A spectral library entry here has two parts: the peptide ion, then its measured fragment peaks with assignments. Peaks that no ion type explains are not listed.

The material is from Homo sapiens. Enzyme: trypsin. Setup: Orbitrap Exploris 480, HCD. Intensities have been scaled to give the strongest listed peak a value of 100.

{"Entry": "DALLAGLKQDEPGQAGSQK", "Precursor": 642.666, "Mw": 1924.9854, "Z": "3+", "mz": [129.102,130.086,147.112,159.076,185.127,187.070,199.180,227.174,242.149,242.186,258.144,272.158,283.138,300.154,362.201,386.699,413.238,419.222,490.260,501.226,618.320,636.809,675.337,721.862,748.871,757.378,772.391,813.919,814.422,883.424,901.427,1016.458,1127.484,1144.517,1272.622], "intensity": [100.0,13.1,27.8,24.6,5.6,50.2,13.9,6.2,7.8,6.3,10.0,8.1,10.2,60.2,6.8,24.7,9.9,17.3,19.1,7.9,5.4,13.8,19.1,9.7,5.6,21.1,70.7,12.9,14.1,7.9,9.3,17.1,11.6,14.4,5.6], "ann": ["y1-H2O","y1-NH3","y1","a2","internal AL","b2","internal LL-CO","internal LL","internal LAG","internal LK","y2-NH3","a3","internal PGQ","b3","y3","y8²⁺","b4","y4","y5","internal KQDE","y6","y12²⁺","y7","y14²⁺","y15-NH3²⁺","y15²⁺","y8","y16²⁺","y16²⁺ M+1","y9-H2O","y9","y10","y11-NH3","y11","y12"]}
Estimated confidence: near certain, 99%

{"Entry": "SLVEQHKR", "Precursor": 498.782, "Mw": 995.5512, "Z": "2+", "mz": [110.071,112.087,173.128,175.118,183.113,185.165,201.123,213.160,229.117,266.163,276.159,284.670,286.188,300.191,303.213,340.184,349.190,357.177,390.213,394.216,395.165,398.724,423.245,429.236,440.273,455.264,489.775,490.272,551.307,568.329,679.365,680.348,697.371,779.412,796.439,822.447], "intensity": [5.3,1.7,100.0,26.5,1.5,4.6,58.3,1.9,5.6,3.6,2.3,2.4,1.8,7.2,9.5,10.4,8.0,2.0,1.9,1.5,1.4,33.4,2.5,2.2,16.7,7.8,1.8,3.9,5.0,29.3,6.2,7.7,65.3,7.3,72.2,1.9], "ann": ["immonium H","immonium R-NH3","a2","y1","b2-H2O","internal LV-CO","b2","internal LV","internal VE","internal HK","y4-NH3²⁺","y4²⁺","y2-NH3","b3","y2","y5-H2O²⁺","y5²⁺","internal VEQ","y6-NH3²⁺","internal QHK","internal EQH","y6²⁺","y3-NH3","b4","y3","y7²⁺","precursor-H2O²⁺","precursor-NH3²⁺","y4-NH3","y4","y5-H2O","y5-NH3","y5","y6-NH3","y6","b7"]}
Estimated confidence: near certain, 99%

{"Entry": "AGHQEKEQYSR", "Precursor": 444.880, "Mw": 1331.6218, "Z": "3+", "mz": [110.071,129.066,136.075,158.092,175.118,248.113,262.149,266.123,394.180,405.707,421.200,425.211,525.251,525.747,534.255,535.261,536.247,553.270,602.785,664.306,682.314,810.410], "intensity": [100.0,16.3,15.6,8.7,30.8,11.7,27.2,26.3,10.9,8.9,13.3,48.3,25.9,38.6,8.9,10.3,16.9,44.0,8.7,10.5,32.2,13.6], "ann": ["immonium H","b2","immonium Y","y1-NH3","y1","b3-H2O","y2","b3","b4","y6²⁺","y10³⁺","y3","y8-H2O²⁺","y8-NH3²⁺","y8²⁺","y4-H2O","b9²⁺","y4","y9²⁺","y5-H2O","y5","y6"]}
Estimated confidence: near certain, 99%

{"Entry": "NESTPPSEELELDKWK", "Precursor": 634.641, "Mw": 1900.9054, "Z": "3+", "mz": [129.102,130.086,147.112,159.091,171.076,171.113,185.092,189.087,195.113,199.108,216.097,226.082,227.064,243.134,244.092,244.129,282.144,313.113,331.125,333.192,411.185,414.163,461.286,540.229,576.313,653.314,678.345,687.350,689.397,726.870,735.876,818.438,931.525,1060.561,1189.603,1276.642,1373.693], "intensity": [21.1,4.7,8.9,8.6,8.0,7.7,4.0,2.9,2.7,3.6,36.7,16.9,5.4,3.3,28.3,4.5,3.2,8.4,3.8,16.7,4.0,3.6,11.3,5.3,4.7,3.5,2.9,26.7,7.2,11.5,100.0,11.2,6.4,6.1,3.3,6.8,16.1], "ann": ["y1-H2O","y1-NH3","y1","immonium W","internal ST-H2O","internal TP-CO","internal PS","internal ST","internal PP","internal TP","a2","b2-H2O","b2-NH3","internal EL","b2","internal DK","internal PPS","b3-H2O","b3","y2","internal PPSE","b4-H2O","y3","internal PPSEE","y4","internal PPSEEL","y11-H2O²⁺","y11²⁺","y5","y12-H2O²⁺","y12²⁺","y6","y7","y8","y9","y10","y11"]}
Estimated confidence: near certain, 99%

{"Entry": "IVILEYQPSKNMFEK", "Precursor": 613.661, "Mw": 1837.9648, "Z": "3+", "mz": [120.080,129.102,130.086,136.075,147.112,185.164,199.180,213.159,215.138,227.174,243.133,258.144,276.153,292.129,313.187,326.244,356.216,403.158,406.198,421.168,423.224,490.742,519.279,534.255,545.768,546.264,554.262,558.271,636.308,668.303,691.817,700.825,705.333,757.368,796.398,813.912,883.431,980.483,1090.522,1091.519,1271.603,1400.646], "intensity": [34.7,27.9,11.5,26.3,20.3,100.0,29.0,57.1,10.8,25.5,21.1,8.0,6.1,14.3,4.1,8.0,16.6,4.0,7.6,3.7,8.2,7.0,3.9,4.8,3.8,10.5,3.6,5.9,5.5,7.6,6.0,8.5,8.3,14.9,4.9,8.6,5.6,81.0,3.9,14.9,9.9,6.1], "ann": ["immonium F","y1-H2O","y1-NH3","immonium Y","y1","a2","internal IL-CO","b2","internal LE-CO","internal IL","internal LE","y2-H2O","y2","internal YQ","internal PSK","b3","internal ILE","internal EYQ-H2O","y3-NH3","internal EYQ","y3","y8²⁺","internal ILEY","internal LEYQ","y9-H2O²⁺","y9-NH3²⁺","y4","internal PSKNM","y10²⁺","y5","y11-H2O²⁺","y11²⁺","internal PSKNMF","y12²⁺","y6","y13²⁺","y7","y8","y9-H2O","y9-NH3","y10","y11"]}
Estimated confidence: near certain, 99%